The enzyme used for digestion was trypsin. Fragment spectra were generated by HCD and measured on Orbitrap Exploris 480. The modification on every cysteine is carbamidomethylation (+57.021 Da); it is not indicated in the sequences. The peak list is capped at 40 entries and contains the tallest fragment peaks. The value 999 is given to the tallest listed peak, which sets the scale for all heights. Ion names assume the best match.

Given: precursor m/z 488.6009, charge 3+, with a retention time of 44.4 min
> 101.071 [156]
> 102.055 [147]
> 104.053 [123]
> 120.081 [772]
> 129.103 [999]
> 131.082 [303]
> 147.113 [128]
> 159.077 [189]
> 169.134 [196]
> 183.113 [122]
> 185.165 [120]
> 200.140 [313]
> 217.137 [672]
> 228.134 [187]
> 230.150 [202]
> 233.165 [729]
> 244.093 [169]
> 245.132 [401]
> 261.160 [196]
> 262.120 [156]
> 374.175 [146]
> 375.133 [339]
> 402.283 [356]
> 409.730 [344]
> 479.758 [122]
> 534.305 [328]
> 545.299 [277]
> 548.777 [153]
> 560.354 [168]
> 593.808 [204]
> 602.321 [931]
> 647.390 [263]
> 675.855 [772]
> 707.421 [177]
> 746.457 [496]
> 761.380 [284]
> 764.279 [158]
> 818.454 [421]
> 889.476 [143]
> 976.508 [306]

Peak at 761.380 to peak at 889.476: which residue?
A gap of 128.096 fits lysine (K), residue mass 128.095.

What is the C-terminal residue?
K, that is, lysine.

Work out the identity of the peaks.
- y1-H2O, 129.103
- y10++, 602.321
- y11++, 675.855
- F immonium, 120.081
- a2, 233.165
- y3, 402.283
- internal NL-CO, 200.140
- y8, 976.508
- y6, 761.380
- y9++, 545.299
- y10-NH3++, 593.808
- b2, 261.160
- internal NL, 228.134
- internal FN, 262.120
- E immonium, 102.055
- y7, 889.476
- y1, 147.113

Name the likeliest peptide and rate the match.
LFNLSKEDDVRK
How sure: confident, 99%